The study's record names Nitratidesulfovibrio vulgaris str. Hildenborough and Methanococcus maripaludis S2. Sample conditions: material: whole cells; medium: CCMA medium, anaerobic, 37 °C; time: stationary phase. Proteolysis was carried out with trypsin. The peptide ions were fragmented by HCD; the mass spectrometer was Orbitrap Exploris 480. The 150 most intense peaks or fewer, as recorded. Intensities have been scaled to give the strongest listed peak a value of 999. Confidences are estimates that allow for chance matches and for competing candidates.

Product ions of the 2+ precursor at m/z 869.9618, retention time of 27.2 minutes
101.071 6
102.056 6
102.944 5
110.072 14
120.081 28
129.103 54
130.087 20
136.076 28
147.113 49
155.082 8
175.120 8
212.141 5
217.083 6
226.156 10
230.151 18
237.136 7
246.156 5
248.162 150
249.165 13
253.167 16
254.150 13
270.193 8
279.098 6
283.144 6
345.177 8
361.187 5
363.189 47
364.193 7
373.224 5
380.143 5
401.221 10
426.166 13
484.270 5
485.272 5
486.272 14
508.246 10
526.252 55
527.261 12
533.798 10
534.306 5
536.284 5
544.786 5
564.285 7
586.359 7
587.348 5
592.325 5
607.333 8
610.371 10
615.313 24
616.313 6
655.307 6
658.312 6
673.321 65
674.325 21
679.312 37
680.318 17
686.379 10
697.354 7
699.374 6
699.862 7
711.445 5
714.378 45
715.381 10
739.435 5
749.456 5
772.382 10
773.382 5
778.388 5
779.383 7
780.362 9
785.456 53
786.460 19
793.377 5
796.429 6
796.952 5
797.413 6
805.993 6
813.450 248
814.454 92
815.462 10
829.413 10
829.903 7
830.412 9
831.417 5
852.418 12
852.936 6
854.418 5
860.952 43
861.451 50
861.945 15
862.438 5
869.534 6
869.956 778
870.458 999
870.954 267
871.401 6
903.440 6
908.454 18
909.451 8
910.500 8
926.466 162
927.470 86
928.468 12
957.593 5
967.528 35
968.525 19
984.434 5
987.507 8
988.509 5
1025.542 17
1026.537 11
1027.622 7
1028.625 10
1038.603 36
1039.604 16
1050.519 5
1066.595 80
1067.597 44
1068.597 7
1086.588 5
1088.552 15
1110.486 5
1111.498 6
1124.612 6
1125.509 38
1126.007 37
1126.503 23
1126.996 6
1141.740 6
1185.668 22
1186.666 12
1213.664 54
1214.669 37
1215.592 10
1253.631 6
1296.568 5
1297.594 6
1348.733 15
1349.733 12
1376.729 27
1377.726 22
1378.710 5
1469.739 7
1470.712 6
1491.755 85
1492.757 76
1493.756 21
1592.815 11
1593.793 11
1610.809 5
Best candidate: LRSEEVVPGVFYDTK
Conf.: firm
Molecular formula: C79H123N19O25
Calculated monoisotopic mass: 1737.8938 Da
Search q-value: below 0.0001
Precursor neutral mass: 1737.909 Da
Residues whose order the peaks leave open: L1-R2, S3-E4
Peak assignments:
y1 147.113
y2 248.162
y3 363.189
y4 526.252
y5 673.321
y6 772.382
y7 829.413
y8 926.466
y9 1025.542
y10 1124.612
y11 1253.631
y13 1469.739
b2 270.193
b4 486.272
b5 615.313
b6 714.378
b7 813.450
b8 910.500
b9 967.528
b9++ 484.270
b10 1066.595
b10++ 533.798
b11 1213.664
b11++ 607.333
b12 1376.729
b13 1491.755
b14 1592.815
y1-H2O 129.103
y1-NH3 130.087
y2-H2O 230.151
y3-H2O 345.177
y4-H2O 508.246
y5-H2O 655.307
y8-H2O 908.454
b2-NH3 253.167
b6-NH3 697.354
b7-NH3 796.429
a7 785.456
a10 1038.603
a11 1185.668
a12 1348.733
precursor-H2O++ 860.952
precursor-NH3++ 861.451
precursor++ 869.956
PG internal 155.082
SE internal 217.083
VPG internal 254.150
YD internal 279.098
PGVF internal 401.221
FYD internal 426.166
PGVFY internal 564.285
PGVFYD internal 679.312
imm. E 102.056
imm. F 120.081
imm. Y 136.076
y2 M+1 249.165
y3 M+1 364.193
b5 M+1 616.313
y5 M+1 674.325
PGVFYD internal M+1 680.318
b6 M+1 715.381
y6 M+1 773.382
a7 M+1 786.460
b7 M+1 814.454
b7 M+2 815.462
y7 M+1 830.412
y7 M+2 831.417
precursor-NH3++ M+1 861.945
precursor++ M+1 870.458
precursor++ M+2 870.954
y8-H2O M+1 909.451
y8 M+1 927.470
y8 M+2 928.468
b9 M+1 968.525
y9 M+1 1026.537
a10 M+1 1039.604
b10 M+1 1067.597
b10 M+2 1068.597
a11 M+1 1186.666
b11 M+1 1214.669
a12 M+1 1349.733
b12 M+1 1377.726
b13 M+1 1492.757
b13 M+2 1493.756
Probable second peptide in the scan: KLQDLLALEKPATAVK/2 at m/z 869.53, with b4 485.272, y6 586.359, b6 711.445, y10 1027.622